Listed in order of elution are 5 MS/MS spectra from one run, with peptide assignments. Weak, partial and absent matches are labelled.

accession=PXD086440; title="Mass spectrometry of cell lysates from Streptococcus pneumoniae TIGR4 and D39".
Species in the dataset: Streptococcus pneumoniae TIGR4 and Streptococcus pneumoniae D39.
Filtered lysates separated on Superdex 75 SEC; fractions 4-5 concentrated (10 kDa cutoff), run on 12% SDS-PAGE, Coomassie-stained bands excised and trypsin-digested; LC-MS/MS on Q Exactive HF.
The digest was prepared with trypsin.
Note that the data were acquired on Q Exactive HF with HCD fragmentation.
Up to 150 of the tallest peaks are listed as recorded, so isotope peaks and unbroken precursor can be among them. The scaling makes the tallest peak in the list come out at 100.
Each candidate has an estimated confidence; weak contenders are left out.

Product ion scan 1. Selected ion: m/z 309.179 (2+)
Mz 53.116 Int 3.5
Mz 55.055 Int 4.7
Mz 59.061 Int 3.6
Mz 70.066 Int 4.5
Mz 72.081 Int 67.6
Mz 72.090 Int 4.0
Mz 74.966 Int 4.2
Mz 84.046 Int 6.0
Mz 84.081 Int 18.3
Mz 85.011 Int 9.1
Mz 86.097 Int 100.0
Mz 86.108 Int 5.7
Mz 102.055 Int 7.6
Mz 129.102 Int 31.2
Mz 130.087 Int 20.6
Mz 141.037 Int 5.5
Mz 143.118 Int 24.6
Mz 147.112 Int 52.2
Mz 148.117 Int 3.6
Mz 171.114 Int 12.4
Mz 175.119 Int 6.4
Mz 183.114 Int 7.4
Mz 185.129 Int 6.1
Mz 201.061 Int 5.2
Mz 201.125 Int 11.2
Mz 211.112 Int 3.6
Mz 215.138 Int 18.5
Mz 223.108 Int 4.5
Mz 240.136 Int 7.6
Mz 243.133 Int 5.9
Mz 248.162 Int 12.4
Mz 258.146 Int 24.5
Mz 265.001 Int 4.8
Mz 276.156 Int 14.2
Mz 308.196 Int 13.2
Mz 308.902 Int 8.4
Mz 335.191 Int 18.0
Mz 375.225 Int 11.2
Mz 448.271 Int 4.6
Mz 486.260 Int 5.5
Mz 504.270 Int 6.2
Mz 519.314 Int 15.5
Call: not identified

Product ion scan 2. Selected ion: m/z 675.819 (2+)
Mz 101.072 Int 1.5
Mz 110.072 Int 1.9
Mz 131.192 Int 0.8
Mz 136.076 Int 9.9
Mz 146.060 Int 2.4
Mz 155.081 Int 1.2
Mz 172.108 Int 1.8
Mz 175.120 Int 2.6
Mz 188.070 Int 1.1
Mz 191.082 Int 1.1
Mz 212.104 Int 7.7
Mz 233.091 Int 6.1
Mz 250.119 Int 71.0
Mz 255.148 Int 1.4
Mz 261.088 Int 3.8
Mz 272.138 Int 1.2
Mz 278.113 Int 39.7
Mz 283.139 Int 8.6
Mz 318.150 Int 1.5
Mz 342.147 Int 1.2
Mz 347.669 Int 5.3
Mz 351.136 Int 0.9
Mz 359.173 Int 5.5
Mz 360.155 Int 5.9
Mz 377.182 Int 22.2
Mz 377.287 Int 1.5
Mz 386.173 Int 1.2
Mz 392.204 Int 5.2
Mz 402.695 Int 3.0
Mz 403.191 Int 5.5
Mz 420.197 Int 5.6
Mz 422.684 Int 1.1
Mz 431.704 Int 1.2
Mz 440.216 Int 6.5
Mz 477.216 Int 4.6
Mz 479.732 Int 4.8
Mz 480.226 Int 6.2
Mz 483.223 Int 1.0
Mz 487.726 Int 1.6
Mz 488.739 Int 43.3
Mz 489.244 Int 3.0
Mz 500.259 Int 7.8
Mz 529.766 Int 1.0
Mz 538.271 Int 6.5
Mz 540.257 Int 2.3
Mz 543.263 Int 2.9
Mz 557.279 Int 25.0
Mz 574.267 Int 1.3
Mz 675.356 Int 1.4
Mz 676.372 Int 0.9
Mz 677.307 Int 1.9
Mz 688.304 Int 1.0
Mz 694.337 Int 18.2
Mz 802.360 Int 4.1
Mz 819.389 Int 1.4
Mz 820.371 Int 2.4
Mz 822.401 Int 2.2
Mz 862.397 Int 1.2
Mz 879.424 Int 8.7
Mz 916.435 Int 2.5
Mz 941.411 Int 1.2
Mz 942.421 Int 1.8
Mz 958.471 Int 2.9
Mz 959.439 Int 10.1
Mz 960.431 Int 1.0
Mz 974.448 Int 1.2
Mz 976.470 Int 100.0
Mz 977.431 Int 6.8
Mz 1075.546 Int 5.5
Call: not identified

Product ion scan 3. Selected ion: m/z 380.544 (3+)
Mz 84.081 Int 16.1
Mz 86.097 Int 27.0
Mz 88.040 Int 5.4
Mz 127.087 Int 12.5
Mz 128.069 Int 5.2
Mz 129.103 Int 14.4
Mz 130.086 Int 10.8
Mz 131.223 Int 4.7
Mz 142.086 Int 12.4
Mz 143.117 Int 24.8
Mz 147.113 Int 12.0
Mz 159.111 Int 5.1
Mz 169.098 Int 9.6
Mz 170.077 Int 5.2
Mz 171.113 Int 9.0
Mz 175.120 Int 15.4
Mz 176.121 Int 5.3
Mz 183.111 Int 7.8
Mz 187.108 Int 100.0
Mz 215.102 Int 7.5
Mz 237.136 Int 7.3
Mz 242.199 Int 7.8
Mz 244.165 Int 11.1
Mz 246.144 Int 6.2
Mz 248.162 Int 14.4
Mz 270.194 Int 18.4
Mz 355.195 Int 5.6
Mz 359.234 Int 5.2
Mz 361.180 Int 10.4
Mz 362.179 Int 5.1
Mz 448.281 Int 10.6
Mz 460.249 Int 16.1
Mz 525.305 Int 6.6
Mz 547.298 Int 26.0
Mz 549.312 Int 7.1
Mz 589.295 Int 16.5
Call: not identified

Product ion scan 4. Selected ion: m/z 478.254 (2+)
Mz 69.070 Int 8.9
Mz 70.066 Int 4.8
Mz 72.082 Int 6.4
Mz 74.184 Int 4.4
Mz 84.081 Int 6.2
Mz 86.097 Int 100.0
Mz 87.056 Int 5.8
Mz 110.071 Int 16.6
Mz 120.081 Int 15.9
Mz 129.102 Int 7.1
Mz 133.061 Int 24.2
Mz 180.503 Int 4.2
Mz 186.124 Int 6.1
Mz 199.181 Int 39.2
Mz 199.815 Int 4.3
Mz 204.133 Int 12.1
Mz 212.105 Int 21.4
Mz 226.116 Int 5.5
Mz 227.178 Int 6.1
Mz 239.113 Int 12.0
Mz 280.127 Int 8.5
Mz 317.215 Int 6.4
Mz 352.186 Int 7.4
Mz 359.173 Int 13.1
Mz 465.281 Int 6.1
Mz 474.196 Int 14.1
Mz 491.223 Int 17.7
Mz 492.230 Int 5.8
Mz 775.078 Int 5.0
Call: no confident match

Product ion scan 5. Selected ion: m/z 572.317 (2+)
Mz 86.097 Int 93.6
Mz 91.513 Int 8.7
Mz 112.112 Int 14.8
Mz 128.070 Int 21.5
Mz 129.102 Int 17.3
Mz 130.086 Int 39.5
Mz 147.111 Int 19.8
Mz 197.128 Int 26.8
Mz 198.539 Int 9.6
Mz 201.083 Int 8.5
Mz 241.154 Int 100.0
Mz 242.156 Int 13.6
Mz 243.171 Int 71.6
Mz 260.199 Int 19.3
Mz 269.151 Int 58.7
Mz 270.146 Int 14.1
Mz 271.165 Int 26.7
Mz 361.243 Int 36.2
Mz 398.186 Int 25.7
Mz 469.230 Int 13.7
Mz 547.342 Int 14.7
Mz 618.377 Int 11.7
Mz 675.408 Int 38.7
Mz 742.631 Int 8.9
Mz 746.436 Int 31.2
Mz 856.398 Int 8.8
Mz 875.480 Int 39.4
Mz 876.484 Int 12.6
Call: no peptide assigned